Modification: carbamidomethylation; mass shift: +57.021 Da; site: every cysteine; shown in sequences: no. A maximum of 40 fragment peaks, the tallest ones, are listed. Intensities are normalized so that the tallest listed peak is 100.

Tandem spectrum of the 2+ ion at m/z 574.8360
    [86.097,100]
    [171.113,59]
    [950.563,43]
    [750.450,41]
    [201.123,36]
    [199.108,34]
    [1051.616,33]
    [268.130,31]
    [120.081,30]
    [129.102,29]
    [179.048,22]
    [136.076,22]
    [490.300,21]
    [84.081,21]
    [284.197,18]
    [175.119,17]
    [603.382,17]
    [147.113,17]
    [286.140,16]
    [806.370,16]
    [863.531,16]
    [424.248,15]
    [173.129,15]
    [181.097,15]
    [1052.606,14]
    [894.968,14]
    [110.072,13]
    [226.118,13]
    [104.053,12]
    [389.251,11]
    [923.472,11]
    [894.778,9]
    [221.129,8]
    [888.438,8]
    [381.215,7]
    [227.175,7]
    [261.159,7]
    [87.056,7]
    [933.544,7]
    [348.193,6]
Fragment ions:
86.097	immonium L/I
171.113	a2
950.563	y8
750.450	y6
201.123	SI internal
199.108	b2
1051.616	y9
268.130	b3-18
120.081	immonium F
129.102	y1-18
490.300	y4
84.081	immonium K-17
603.382	y5
147.113	y1
286.140	b3
863.531	y7
173.129	SI-28 internal
181.097	b2-18
389.251	y3
381.215	b4-18
261.159	IF internal
87.056	immonium N
933.544	y8-17
348.193	SIF internal
ID: PTSIFLTNKK (almost certain)
Formula: C53H89N13O15; Precursor mass error: -2.3 ppm; Intensity explained: 74%; Protein's organism: Homo sapiens; Neutral mass: 1147.657 Da

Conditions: Source organism: Homo sapiens. Sample details: material: cells; genotype: wild type EGFR; extract: EGFR immunoprecipitate; method: AP-MS, Q Exactive. Precursor fragmentation: HCD.